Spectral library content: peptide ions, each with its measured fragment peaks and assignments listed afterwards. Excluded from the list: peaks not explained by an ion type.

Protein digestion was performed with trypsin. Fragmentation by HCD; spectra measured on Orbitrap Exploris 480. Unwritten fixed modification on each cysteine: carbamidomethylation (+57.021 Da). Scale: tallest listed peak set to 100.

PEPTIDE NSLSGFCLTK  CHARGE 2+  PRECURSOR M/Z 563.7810
#1 812.397, 100 <y7>
#2 202.082, 37 <b2>
#3 925.481, 36 <y8>
#4 725.365, 35 <y6>
#5 174.087, 34 <a2>
#6 315.166, 18 <b3>
#7 173.128, 15 <int SL-CO>
#8 297.156, 14 <b3-H2O>
#9 120.081, 12 <imm F>
#10 521.275, 11 <y4>
#11 248.160, 10 <y2>
#12 184.072, 9 <b2-H2O>
#13 147.113, 9 <y1>
#14 201.123, 8 <int SL>
#15 668.344, 8 <y5>
#16 361.245, 7 <y3>
#17 129.102, 7 <y1-H2O>
#18 298.140, 7 <b3-NH3>
#19 1012.515, 6 <y9>
#20 452.160, 5 <int SGFC>
#21 130.086, 5 <y1-NH3>
#22 794.386, 4 <y7-H2O>
#23 365.128, 4 <int GFC>
#24 187.144, 3 <int LT-CO>
#25 274.120, 3 <int CL>
#26 402.199, 2 <b4>
#27 497.755, 2 <y9-H2O²⁺>
#28 133.043, 2 <imm C(cam)>
#29 375.169, 2 <int CLT>
#30 215.139, 2 <int LT>
#31 287.171, 2 <a3>
#32 907.471, 2 <y8-H2O>
#33 292.129, 2 <int SGF>
#34 185.056, 2 <b2-NH3>
#35 384.188, 2 <b4-H2O>
#36 230.150, 2 <y2-H2O>
#37 554.777, 2 <parent-H2O²⁺>
#38 994.502, 2 <y9-H2O>
#39 385.172, 2 <b4-NH3>
#40 183.113, 1 <int SL-H2O>
#41 246.127, 1 <int CL-CO>
#42 478.212, 1 <int GFCL>
Conf.: 0.99

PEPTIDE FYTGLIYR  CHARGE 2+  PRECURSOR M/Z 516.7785
#1 722.419, 100 <y6>
#2 120.081, 84 <imm F>
#3 136.076, 60 <imm Y>
#4 283.144, 54 <a2>
#5 621.372, 27 <y5>
#6 885.482, 17 <y7>
#7 175.119, 13 <y1>
#8 311.139, 12 <b2>
#9 451.266, 9 <y3>
#10 434.239, 7 <y3-NH3>
#11 867.470, 7 <y7-H2O>
#12 564.351, 6 <y4>
#13 338.182, 6 <y2>
#14 272.159, 4 <int TGL>
#15 321.156, 4 <y2-NH3>
#16 158.092, 3 <y1-NH3>
#17 507.773, 3 <parent-H2O²⁺>
#18 704.407, 3 <y6-H2O>
#19 143.118, 3 <int GL-CO>
#20 352.708, 2 <y6-H2O²⁺>
#21 171.113, 2 <int GL>
#22 265.118, 2 <int YT>
#23 412.186, 2 <b3>
#24 705.396, 2 <y6-NH3>
#25 159.076, 1 <int TG>
#26 385.245, 1 <int TGLI>
#27 284.197, 1 <int GLI>
#28 254.150, 1 <int TGL-H2O>
Conf.: 0.99